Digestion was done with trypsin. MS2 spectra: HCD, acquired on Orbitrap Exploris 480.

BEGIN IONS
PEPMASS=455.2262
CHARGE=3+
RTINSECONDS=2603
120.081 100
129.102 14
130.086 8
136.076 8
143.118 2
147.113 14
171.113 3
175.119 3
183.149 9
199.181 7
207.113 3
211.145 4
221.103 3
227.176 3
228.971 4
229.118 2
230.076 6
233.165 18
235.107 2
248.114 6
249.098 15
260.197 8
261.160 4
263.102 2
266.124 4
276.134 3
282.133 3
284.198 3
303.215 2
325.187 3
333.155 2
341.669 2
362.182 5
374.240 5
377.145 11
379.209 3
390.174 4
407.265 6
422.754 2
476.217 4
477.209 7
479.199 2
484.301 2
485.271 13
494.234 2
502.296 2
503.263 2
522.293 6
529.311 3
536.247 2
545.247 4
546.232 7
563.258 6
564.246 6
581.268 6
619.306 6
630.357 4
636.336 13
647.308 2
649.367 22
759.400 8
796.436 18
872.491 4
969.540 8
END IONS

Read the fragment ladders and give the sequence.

Neutral mass 1362.657 Da (precursor m/z 455.2262, 3+).

y ladder from the C-terminus, baseline water + proton = 19.018:
y1 147.113: +128.095 = K
y2 260.197: +113.084 = L/I
y3 407.265: +147.068 = F
y4 522.293: +115.028 = D
y5 636.336: +114.043 = N
Between the last y ion and the whole peptide (MH+): 727.33 = an open gap

b series read N-terminus first; origin at a proton (1.007):
b2 266.124: +265.117 = possibly H + Q (order not shown)
b3 379.209: +113.085 = L/I
b4 494.234: +115.025 = D
b5 581.268: +87.034 = S

Joining the ladders at b 581.268 and y 636.336: 147.07 = F

The steps fix <gap 265.117>LDSFNDFLK, where a mass stands for residues that they leave open. Any L could be I.

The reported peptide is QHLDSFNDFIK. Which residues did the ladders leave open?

265.117 Da is QH, whose residues add up to 265.117.
The peptide's calculated mass is 1362.657 Da.

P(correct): 0.99
Fragment ions: 120.081 immonium F | 129.102 y1-H2O | 130.086 y1-NH3 | 147.113 y1 | 207.113 int. SF-CO | 229.118 int. LD | 230.076 int. ND | 233.165 int. FI-CO | 235.107 int. SF | 248.114 b2-H2O | 249.098 b2-NH3 | 260.197 y2 | 261.160 int. FI | 263.102 int. DF | 266.124 b2 | 282.133 b5-H2O^2 | 362.182 b3-NH3 | 377.145 int. FND | 379.209 b3 | 407.265 y3 | 477.209 b4-NH3 | 494.234 b4 | 522.293 y4 | 563.258 b5-H2O | 564.246 b5-NH3 | 581.268 b5 | 619.306 y5-NH3 | 636.336 y5